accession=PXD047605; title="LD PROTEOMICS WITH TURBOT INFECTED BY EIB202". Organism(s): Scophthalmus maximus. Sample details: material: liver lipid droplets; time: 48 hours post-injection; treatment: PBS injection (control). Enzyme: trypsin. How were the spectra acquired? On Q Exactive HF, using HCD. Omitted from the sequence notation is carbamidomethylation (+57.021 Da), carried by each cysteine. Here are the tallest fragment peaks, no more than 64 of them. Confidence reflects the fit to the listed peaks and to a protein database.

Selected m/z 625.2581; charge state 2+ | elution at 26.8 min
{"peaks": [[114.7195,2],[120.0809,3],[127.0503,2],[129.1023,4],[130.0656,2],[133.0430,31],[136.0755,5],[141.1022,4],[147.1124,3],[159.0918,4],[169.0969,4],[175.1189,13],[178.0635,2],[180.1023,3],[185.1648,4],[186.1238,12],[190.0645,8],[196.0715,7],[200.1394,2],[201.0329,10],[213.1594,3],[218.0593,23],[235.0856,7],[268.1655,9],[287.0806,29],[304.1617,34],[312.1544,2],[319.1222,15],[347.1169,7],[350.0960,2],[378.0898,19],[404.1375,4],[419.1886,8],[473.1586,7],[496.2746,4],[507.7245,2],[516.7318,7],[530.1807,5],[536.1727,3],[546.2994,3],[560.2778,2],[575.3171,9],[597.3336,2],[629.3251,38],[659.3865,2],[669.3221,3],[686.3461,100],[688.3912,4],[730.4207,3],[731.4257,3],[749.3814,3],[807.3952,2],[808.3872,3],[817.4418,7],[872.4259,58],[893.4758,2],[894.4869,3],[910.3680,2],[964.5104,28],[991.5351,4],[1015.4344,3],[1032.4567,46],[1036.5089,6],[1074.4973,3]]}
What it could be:
1. GCCWGPLDER: 0.99
Modified residues: only the fixed ones
Molecular formula: C51H76N16O17S2
Precursor mass error: +0.1 ppm
Cleavages seen: 7 of 9
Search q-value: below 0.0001
Precursor neutral mass: 1248.502 Da
Order not shown by the fragments: G1-C2, P6-L7
Assignments: y1 +R 175.1189, y2 +E 304.1617, y3 +D 419.1886, y5 +PL 629.3251, y6 +G 686.3461, y7 +W 872.4259, y8 +C 1032.4567, y8++ 516.7318, b2 +GC 218.0593, b3 +C 378.0898, y6-NH3 669.3221, y8-NH3 1015.4344, y8-H2O++ 507.7245, a2 190.0645, a3 350.0960, GPL internal 268.1655, CW-CO internal 319.1222, CW internal 347.1169, CWG internal 404.1375, C(cam) immonium 133.0430, W immonium 159.0918